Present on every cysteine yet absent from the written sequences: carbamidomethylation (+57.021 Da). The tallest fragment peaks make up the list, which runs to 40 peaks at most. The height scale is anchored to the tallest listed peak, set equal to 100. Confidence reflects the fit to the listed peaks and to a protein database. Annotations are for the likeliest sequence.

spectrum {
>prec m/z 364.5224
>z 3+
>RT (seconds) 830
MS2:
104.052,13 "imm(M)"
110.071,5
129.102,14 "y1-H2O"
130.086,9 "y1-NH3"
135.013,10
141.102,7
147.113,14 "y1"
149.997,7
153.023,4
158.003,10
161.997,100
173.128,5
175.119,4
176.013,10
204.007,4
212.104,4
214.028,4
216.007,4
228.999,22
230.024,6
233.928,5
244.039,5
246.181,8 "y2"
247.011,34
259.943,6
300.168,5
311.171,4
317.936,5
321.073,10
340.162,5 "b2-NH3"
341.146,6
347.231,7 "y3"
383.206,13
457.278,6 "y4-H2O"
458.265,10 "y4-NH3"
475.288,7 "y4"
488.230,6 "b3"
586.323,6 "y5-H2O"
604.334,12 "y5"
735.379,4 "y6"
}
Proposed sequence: K(gg)NMEQTVK
Reliability: near certain
PTMs: a diglycine remnant of ubiquitin on K1
Formula: C44H78N14O16S
Calculated monoisotopic mass: 1090.5441 Da
Bond coverage: 6 of 7
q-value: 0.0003
Precursor neutral mass: 1090.545 Da
Stretches of unproven order: K1-N2

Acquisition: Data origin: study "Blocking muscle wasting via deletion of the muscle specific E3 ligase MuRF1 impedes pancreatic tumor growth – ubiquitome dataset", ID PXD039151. The biological material was derived from Mus musculus. Conditions of this sample: material: tibialis anterior muscle (pooled); extract: diGly (K-ε-GG) ubiquitin remnant peptide enrichment. The peptides come from proteins digested with trypsin. Instrument: Orbitrap Fusion Lumos; fragmentation: HCD.